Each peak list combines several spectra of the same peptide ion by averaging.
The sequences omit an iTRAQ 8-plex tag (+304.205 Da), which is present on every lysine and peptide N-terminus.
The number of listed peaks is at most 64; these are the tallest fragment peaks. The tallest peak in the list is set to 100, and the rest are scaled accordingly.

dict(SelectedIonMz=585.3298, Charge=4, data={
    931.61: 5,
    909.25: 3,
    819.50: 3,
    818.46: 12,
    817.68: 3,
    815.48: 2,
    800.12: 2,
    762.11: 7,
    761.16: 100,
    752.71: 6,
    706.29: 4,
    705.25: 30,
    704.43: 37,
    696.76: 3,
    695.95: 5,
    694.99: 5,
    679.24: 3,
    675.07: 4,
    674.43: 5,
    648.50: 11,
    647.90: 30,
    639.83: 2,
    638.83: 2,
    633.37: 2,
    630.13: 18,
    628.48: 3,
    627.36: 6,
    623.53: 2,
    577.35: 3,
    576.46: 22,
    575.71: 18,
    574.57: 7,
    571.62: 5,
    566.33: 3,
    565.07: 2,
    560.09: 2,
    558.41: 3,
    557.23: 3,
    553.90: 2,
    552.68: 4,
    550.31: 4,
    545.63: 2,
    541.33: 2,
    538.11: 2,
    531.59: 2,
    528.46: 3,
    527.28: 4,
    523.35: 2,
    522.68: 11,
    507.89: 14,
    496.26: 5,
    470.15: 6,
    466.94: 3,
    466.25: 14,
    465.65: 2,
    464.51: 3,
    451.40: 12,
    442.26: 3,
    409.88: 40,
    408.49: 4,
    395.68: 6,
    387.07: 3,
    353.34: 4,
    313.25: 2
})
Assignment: DGNNILLFRPEENAK
Est. probability: 0.99
Mods: only the fixed ones
Backbone bonds with an ion: 5 of 14
Protein's organism: Arabidopsis thaliana
Residues the ladder does not order: D1-I5, F8-R9, P10-A14
Annotation:
409.88,b5++
451.40,y1
466.25,b6++
507.89,y10+++
522.68,b7++
647.90,y8++
674.43,b9++
704.43,y9++
761.16,y10++
818.46,b5
819.50,b5 M+1

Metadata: Biological source: Arabidopsis thaliana. Fragment ions were generated by CID. Fragment masses are of low resolution, good to about 0.5 m/z.